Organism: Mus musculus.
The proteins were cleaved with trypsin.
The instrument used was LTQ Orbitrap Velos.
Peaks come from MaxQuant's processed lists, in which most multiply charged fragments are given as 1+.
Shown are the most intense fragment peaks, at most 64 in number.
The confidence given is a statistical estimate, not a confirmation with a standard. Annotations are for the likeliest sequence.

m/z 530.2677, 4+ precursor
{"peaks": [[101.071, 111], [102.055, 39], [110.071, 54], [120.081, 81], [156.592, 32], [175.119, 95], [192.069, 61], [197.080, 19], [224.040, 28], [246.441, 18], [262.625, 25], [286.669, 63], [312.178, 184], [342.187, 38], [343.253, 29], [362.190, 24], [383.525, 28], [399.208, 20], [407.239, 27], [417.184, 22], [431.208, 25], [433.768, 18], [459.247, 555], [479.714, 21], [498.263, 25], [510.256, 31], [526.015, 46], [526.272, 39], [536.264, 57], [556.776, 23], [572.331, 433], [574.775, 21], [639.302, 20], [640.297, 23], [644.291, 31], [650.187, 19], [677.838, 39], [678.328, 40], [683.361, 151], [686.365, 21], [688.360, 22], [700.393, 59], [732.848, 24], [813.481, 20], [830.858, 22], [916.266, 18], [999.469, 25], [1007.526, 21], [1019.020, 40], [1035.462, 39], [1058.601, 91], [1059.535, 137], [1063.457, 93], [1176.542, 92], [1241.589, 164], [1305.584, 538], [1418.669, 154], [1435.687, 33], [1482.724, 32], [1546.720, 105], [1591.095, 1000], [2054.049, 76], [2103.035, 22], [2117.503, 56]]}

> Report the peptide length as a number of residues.
Peptide length = 14 residues.

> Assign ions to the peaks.
  175.119 y1 +R
  312.178 y2 +H
  156.592 y2^2+
  459.247 y3 +F
  572.331 y4 +L
  286.669 y4^2+
  700.393 y5 +Q
  813.481 y6 +L
  407.239 y6^2+
  1063.457 b6
  1176.542 b7 +L
  1305.584 b8 +E
  1418.669 b9 +L
  1546.720 b10 +Q
  683.361 y5-NH3
  342.187 y5-NH3^2+
  1241.589 b8-CH4SO
  644.291 b8-H2O^2+
  1482.724 b10-CH4SO
  1035.462 a6
  526.015 precursor-NH3^4+
  1059.535 precursor^2+
  101.071 Imm-Q
  102.055 Imm-E
  110.071 Imm-H
  120.081 Imm-F

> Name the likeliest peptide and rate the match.
1. [+229.1629]-M[+15.9949]M[+15.9949]LDHC[+71.0371]LELQLFHR - 99%

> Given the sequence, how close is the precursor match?
With a calculated m/z of 530.2679, the error comes to -0.3 ppm.

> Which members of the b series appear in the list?
b6, b7, b8, b9 and b10.

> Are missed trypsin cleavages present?
No, none.

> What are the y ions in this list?
y1, y2, y3, y4, y5 and y6.